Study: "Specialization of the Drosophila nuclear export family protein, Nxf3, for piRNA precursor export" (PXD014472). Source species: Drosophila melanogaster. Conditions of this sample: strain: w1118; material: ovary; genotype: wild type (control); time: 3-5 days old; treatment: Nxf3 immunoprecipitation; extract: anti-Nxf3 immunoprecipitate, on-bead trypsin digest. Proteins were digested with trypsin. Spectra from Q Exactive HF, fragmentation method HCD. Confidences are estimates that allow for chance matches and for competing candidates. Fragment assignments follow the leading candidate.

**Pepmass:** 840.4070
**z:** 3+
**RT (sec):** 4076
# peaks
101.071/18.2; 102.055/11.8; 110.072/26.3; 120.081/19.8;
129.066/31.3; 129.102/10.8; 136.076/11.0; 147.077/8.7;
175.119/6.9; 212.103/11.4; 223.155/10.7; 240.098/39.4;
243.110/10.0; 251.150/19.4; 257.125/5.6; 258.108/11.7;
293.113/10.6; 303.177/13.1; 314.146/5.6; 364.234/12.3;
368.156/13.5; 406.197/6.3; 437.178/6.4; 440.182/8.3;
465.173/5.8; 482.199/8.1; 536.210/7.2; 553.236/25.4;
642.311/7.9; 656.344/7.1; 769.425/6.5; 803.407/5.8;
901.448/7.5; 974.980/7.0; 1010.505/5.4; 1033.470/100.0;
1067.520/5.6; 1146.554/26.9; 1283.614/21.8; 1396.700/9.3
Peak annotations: 175.119 [y1], 303.177 [y2], 1033.470 [y8], 1146.554 [y9], 1283.614 [y10], 642.311 [y10 2+], 1396.700 [y11], 901.448 [y14 2+], 974.980 [y15 2+], 1010.505 [y16 2+], 1067.520 [y17 2+], 258.108 [b2], 240.098 [b2-H2O], 368.156 [b3-H2O], 482.199 [b4-H2O], 553.236 [b5-H2O], 102.055 [a1], 212.103 [internal PN], 223.155 [internal LH-CO], 243.110 [internal QN], 251.150 [internal LH], 257.125 [internal QQ], 293.113 [internal YE], 314.146 [internal QNA], 364.234 [internal ILH], 406.197 [internal YEI], 440.182 [internal FYE], 101.071 [immonium Q], 110.072 [immonium H], 120.081 [immonium F], 136.076 [immonium Y]
Candidate: EQQNAFYEILHLPNFNEEQR, leaning
Measured neutral mass: 2518.199 Da